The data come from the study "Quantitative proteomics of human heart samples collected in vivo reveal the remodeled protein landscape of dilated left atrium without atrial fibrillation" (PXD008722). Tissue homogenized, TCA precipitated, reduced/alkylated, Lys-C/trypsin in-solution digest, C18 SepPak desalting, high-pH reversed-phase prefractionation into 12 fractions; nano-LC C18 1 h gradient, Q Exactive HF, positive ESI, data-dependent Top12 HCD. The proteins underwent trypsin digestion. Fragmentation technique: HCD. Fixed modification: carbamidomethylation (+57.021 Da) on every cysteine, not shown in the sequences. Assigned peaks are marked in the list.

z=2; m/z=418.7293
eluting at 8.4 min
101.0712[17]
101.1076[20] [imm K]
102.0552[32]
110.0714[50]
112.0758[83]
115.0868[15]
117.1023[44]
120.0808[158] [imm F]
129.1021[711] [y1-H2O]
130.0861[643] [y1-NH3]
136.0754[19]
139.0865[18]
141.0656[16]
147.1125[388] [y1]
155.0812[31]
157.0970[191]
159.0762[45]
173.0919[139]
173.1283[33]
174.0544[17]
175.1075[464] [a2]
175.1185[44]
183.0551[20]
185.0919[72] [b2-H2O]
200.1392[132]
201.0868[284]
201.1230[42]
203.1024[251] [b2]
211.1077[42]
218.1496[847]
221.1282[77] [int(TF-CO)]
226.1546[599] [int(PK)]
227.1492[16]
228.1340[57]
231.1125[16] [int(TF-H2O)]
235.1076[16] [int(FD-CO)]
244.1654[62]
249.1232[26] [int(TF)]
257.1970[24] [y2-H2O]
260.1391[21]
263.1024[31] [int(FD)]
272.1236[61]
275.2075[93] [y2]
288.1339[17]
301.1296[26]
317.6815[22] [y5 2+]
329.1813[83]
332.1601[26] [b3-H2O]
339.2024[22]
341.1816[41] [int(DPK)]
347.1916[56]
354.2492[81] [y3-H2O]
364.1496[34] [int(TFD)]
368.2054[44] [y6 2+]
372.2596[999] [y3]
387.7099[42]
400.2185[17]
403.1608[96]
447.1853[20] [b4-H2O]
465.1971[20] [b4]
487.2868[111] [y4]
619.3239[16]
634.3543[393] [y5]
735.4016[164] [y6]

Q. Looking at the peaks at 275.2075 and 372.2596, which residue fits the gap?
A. The match is proline (P): gap 97.0521, residue mass 97.0528.

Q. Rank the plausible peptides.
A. {"TTFDPKK": "99%"}

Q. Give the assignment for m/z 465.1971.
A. The signal at m/z 465.1971 corresponds to b4, namely the first 4 residues (TTFD), charge 1+.

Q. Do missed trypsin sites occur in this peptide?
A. 1 altogether: after K6.

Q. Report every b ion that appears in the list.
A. b2 and b4.

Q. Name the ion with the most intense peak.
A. The m/z 372.2596 peak is y3, meaning the last 3 residues (PKK), charge 1+.